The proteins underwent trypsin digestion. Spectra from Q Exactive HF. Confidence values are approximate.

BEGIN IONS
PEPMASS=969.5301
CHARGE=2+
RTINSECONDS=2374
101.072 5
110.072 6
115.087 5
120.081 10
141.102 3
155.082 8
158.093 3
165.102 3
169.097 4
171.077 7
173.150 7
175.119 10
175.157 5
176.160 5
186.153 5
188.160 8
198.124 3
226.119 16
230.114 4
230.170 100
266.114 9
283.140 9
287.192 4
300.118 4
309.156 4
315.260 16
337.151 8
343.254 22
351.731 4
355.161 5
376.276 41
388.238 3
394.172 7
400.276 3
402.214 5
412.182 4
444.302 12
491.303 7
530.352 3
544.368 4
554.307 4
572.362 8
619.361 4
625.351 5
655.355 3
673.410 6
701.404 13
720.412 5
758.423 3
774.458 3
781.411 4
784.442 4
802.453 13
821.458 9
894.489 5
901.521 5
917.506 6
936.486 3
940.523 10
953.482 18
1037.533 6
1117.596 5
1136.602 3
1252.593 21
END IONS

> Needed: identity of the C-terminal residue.
K, that is, lysine.

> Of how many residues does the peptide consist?
13 residues.

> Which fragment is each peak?
y1 +K[TMT6plex] = 376.276, y2 +D = 491.303, y3 +Q = 619.361, y4 +T = 720.412, y5 +T = 821.458, y6 +D = 936.486, y7 +T = 1037.533, y8 +V = 1136.602, b1 +[TMT6plex]-L = 343.254, b2 +T = 444.302, b3 +Q = 572.362, b4 +E = 701.404, b5 +T = 802.453, b6 +V = 901.521, b8 +TD = 1117.596, b5-H2O = 784.442, a1 = 315.260, a3 = 544.368, a4 = 673.410, a5 = 774.458, imm(Q) = 101.072, tag ion = 230.170

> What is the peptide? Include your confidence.
[TMT6plex]-LTQETVTDTTQDK[TMT6plex], probability 99%

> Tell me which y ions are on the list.
y1, y2, y3, y4, y5, y6, y7 and y8.

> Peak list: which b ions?
b1, b2, b3, b4, b5, b6 and b8.